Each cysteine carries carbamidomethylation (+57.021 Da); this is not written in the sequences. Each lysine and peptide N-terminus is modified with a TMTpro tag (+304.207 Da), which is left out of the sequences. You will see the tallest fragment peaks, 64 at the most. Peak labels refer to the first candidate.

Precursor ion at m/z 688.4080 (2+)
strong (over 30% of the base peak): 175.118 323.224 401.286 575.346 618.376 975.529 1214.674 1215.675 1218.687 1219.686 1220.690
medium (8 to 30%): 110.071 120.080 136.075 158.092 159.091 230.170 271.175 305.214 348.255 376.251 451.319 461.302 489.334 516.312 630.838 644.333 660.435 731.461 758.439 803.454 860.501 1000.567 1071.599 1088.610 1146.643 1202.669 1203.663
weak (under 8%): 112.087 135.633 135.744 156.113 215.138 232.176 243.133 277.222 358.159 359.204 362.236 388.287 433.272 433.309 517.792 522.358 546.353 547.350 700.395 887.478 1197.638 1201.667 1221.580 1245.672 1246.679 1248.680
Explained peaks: y1 (175.118), y3 (401.286), y4 (516.312), y6 (758.439), y7 (887.478), y8 (1000.567), b1 (376.251), b2 (489.334), b3 (618.376), b4 (731.461), b5 (860.501), b6 (975.529), b7 (1088.610), y1-NH3 (158.092), y2-NH3 (271.175), a1 (348.255), int. LED (358.159), imm(R-NH3) (112.087), tag ion (305.214)
Putative peptide: AIELEDLLR
Probability: 0.99
Not ruled out: -
Chemical formula: C55[13C]7H107N13[15N]2O19
Intensity explained: 36%
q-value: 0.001
Species: Homo sapiens
Residues whose order the peaks leave open: none

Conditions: The biological source of the sample is Homo sapiens. The digestion used trypsin. MS2 spectra: HCD, acquired on Orbitrap Exploris 480.